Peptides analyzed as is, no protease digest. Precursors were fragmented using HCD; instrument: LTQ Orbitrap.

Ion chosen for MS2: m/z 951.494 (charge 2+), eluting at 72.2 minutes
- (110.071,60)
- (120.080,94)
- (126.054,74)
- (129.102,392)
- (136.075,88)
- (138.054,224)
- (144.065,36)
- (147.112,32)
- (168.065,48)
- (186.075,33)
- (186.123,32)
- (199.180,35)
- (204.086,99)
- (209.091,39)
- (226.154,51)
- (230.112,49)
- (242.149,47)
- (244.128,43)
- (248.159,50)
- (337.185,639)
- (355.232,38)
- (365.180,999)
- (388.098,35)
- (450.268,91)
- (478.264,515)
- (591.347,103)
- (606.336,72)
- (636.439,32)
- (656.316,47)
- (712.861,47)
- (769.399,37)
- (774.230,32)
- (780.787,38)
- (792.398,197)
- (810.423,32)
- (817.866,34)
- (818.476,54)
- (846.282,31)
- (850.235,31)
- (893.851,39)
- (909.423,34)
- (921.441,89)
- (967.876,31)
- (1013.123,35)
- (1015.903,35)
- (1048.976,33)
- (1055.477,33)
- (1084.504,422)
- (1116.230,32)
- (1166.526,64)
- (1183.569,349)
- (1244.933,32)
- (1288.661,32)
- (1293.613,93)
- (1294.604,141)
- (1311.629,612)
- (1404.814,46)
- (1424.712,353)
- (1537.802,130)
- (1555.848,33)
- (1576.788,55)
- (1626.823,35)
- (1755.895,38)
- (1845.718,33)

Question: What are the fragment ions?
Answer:
147.112 y1 +K
248.159 y2 +T
606.336 y5 +RAM
792.398 y7 +GE
921.441 y8 +E
1084.504 y9 +Y
1183.569 y10 +V
1311.629 y11 +Q
656.316 y11 2+
1424.712 y12 +I
712.861 y12 2+
1537.802 y13 +L
769.399 y13 2+
209.091 b2 +(-17.03)-QP
365.180 b4 +GV
478.264 b5 +L
591.347 b6 +I
818.476 b8 +QV
129.102 y1-H2O
1293.613 y11-H2O
1294.604 y11-NH3
810.423 y14-NH3 2+
337.185 a4
450.268 a5
242.149 IQ internal
355.232 LIQ internal
136.075 immonium Y

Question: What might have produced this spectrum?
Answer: (-17.03)-QPGVLIQVYEGERAMTK (0.99)

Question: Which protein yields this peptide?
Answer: Heat shock 70 kDa protein 1-like (HSPA1L, P34931), residues 437 to 453 (not unique: other genes encoding it, 2).

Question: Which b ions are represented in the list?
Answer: b2, b4, b5, b6 and b8.

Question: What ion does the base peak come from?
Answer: What appears at m/z 365.180 is b4, namely the first 4 residues (QPGV), charge 1+.

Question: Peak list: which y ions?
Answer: y1, y2, y5, y7, y8, y9, y10, y11, y12 and y13.